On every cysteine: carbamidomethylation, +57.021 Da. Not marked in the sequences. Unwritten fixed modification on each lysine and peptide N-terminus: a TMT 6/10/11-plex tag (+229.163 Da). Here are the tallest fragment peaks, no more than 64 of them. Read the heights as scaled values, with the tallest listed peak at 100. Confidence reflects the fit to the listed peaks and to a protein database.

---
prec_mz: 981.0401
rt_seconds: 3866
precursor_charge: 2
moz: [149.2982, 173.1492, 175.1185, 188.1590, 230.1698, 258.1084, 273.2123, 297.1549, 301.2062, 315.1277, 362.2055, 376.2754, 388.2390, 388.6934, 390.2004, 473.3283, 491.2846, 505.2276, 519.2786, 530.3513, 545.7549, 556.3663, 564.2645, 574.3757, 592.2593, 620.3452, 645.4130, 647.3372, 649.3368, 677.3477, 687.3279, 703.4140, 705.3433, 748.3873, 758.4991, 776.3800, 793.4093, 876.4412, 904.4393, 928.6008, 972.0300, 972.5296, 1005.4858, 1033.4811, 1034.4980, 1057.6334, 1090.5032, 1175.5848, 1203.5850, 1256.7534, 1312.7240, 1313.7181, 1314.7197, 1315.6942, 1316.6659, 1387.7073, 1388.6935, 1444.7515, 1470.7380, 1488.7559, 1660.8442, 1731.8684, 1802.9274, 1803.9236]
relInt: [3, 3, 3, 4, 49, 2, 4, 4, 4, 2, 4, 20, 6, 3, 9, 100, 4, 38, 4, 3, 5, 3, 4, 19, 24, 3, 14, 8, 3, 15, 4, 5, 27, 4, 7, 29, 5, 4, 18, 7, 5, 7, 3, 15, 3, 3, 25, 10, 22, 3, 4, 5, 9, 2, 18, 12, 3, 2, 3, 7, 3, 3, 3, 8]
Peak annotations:
* 230.1698 = tag ion
* 258.1084 = internal-QE
* 315.1277 = internal-QEG
* 362.2055 = a1
* 376.2754 = y1
* 390.2004 = b1
* 473.3283 = y2
* 505.2276 = b2
* 556.3663 = y3-18
* 564.2645 = a3
* 574.3757 = y3
* 592.2593 = b3
* 645.4130 = y4
* 677.3477 = a4
* 687.3279 = b4-18
* 705.3433 = b4
* 748.3873 = a5
* 758.4991 = y5
* 776.3800 = b5
* 876.4412 = a6
* 904.4393 = b6
* 928.6008 = y7
* 972.0300 = p-18(2+)
* 972.5296 = p-17(2+)
* 1005.4858 = a7
* 1033.4811 = b7
* 1090.5032 = b8
* 1175.5848 = a9
* 1203.5850 = b9
* 1316.6659 = b10
* 1387.7073 = b11
* 1470.7380 = b12-18
* 1488.7559 = b12
Interpretation: CDSLAQEGLLATPK (99%)
Mods: only the fixed ones
Molecular formula: C79[13C]8H147N19[15N]2O27S
Matched intensity: 81%
Cleavages seen: 13 of 13
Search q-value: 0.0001
From protein: Chromosome alignment-maintaining phosphoprotein 1 (Champ1, Q8K327)
Residues: 582-595
Measured neutral mass: 1960.066 Da
Order not fixed by the main ion series: none
Likely also present: ASMQPAQIAEGVGITTR, charge 2, m/z 980.03; its peaks: y1 175.1185, b2 388.2390, b3 519.2786, b4 647.3372, y7 703.4140, y13 1312.7240

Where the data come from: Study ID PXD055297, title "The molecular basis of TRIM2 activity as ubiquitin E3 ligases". Species in the dataset: Homo sapiens and Mus musculus. Experimental condition: method: TMT isobaric labelling, high pH reversed-phase fractionation, nanoLC-MS/MS DDA; fraction: fraction 11. Proteolysis: trypsin. The fragmentation method was HCD.